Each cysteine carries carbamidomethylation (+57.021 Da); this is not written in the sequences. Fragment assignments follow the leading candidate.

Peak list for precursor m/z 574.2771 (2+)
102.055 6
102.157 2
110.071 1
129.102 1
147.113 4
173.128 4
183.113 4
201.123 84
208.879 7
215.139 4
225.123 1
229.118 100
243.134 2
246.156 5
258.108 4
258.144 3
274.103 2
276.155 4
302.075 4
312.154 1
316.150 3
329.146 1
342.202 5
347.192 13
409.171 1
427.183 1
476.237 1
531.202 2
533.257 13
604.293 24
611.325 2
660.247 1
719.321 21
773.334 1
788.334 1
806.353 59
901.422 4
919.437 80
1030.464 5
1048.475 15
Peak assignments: 147.113 [y1 +K], 276.155 [y2 +E], 347.192 [y3 +A], 476.237 [y4 +E], 533.257 [y5 +G], 604.293 [y6 +A], 719.321 [y7 +D], 806.353 [y8 +S], 919.437 [y9 +L], 1048.475 [y10 +E], 229.118 [b2 +VE], 342.202 [b3 +L], 129.102 [y1-H2O], 258.144 [y2-H2O], 901.422 [y9-H2O], 1030.464 [y10-H2O], 201.123 [a2], 215.139 [int(EL-CO)], 225.123 [int(EL-H2O)], 243.134 [int(EL)], 258.108 [int(AGE)], 274.103 [int(SDA)], 316.150 [int(LSD)], 329.146 [int(AGEA)], 102.055 [E immonium]
ID: VELSDAGEAEK (prob. 99%)
PTMs: none; Molecular formula: C47H78N12O21; Theoretical neutral mass: 1146.5404 Da; Mass error: -0.7 ppm; Explained intensity: 92%; Bonds covered: 10 of 10; Protein: Glycine cleavage system H protein 2, mitochondrial (GDH2, O82179)

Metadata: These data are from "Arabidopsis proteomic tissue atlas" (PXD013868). The biological material was derived from Arabidopsis thaliana. Experimental condition: strain: Columbia-0; genotype: wild type. The digestion used trypsin. Fragment spectra were generated by HCD and measured on Q Exactive HF.